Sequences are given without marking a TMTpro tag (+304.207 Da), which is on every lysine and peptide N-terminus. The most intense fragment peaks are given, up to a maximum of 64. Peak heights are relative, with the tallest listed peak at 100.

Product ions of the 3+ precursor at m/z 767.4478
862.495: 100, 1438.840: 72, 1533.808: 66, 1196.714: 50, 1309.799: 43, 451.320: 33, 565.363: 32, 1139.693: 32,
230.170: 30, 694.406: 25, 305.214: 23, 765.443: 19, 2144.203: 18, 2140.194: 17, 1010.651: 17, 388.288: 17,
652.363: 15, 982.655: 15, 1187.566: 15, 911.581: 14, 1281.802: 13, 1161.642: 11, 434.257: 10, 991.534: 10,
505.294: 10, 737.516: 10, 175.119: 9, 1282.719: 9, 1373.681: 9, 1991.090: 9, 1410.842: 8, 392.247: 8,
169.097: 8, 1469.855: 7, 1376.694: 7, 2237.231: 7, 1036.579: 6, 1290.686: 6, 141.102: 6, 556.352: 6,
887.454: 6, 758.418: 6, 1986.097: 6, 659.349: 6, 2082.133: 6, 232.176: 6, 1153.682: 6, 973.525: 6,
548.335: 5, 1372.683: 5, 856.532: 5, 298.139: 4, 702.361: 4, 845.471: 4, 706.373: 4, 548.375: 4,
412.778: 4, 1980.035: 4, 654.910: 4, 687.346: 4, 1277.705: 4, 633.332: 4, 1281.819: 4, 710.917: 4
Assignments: y1 +K = 451.320, y2 +N = 565.363, y3 +E = 694.406, y4 +A = 765.443, y5 +P = 862.495, y6 +E = 991.534, y8 +GL = 1161.642, y9 +E = 1290.686, b1 +K = 737.516, b2^2 +S = 412.778, b3 +S = 911.581, b4 +V = 1010.651, b5 +E = 1139.693, b6 +G = 1196.714, b7 +L = 1309.799, b8 +E = 1438.840, y2-NH3 = 548.335, y5-NH3 = 845.471, y6-H2O = 973.525, b8-H2O^2 = 710.917, a4 = 982.655, a7 = 1281.802, a8 = 1410.842, int. PA-CO = 141.102, int. PA = 169.097, int. EPA = 298.139, tag ion = 305.214
Proposed sequence: KSSVEGLEPAENK
Match confidence: 99%
Modifications: only the fixed ones
Formula: C82[13C]21H173N19[15N]6O32
Calculated mass: 2299.3205 Da
Precursor error: +0.5 ppm
Cleavages seen: 12 of 12
Protein: Signal recognition particle 14 kDa protein (Srp14, P16254)
Neutral mass: 2299.322 Da

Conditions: Sampled organism(s): Mus musculus. Sample conditions: strain: C57BL/6J; genotype: wild type; mixed in run: ages 6, 15, 24 and 30 months. Proteolysis was carried out with trypsin. Data were collected on Orbitrap Fusion Lumos.